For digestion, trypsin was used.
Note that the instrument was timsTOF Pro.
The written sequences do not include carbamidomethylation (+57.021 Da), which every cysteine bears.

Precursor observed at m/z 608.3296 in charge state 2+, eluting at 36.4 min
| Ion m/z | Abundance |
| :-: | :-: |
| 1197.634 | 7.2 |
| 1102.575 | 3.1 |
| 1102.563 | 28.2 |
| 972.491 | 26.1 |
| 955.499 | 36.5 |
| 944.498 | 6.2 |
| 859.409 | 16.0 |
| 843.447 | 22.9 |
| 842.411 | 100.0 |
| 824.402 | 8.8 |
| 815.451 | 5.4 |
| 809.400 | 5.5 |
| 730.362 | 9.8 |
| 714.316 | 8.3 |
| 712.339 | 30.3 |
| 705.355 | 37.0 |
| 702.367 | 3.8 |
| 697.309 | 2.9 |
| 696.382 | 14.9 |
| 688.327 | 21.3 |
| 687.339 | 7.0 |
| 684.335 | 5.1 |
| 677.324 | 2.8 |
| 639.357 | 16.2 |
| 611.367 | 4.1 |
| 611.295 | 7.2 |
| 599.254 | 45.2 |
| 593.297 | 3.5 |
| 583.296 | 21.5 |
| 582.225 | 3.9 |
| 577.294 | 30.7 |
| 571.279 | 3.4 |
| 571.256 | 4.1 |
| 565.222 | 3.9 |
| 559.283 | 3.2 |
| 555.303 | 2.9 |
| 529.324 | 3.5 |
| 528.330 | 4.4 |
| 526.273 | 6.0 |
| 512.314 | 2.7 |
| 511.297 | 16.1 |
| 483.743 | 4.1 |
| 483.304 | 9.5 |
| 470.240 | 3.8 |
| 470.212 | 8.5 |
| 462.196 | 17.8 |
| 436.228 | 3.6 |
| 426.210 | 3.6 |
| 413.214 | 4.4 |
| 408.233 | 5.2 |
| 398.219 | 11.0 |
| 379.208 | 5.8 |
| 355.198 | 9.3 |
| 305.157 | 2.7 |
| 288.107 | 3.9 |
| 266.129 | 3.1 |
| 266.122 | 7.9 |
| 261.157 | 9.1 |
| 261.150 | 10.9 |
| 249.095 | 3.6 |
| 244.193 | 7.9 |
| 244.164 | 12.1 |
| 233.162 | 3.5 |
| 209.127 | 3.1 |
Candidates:
1. IFLHQGFEPK, probability 0.99
Modifications: none
Formula: C59H86N14O14
Precursor error: -0.1 ppm
Matched intensity: 66%
Bond coverage: 8 of 9
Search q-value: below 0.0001
Observed mass: 1214.645 Da
Residues whose order the peaks leave open: P9-K10
Fragment matches: 233.162 = a2, 244.164 = y2, 261.157 = b2, 266.122 = int. HQ, 355.198 = y3-H2O, 379.208 = int. LHQ, 398.219 = int. FLH, 436.228 = int. LHQG, 462.196 = int. QGFE, 470.212 = int. HQGF, 483.304 = a4, 511.297 = b4, 526.273 = b9-H2O 2+, 559.283 = y5-H2O, 577.294 = y5, 611.367 = a5, 639.357 = b5, 687.339 = y6-H2O, 688.327 = y6-NH3, 696.382 = b6, 705.355 = y6, 815.451 = a7, 824.402 = y7-H2O, 842.411 = y7, 843.447 = b7, 944.498 = a8, 955.499 = y8, 972.491 = b8, 1102.563 = y9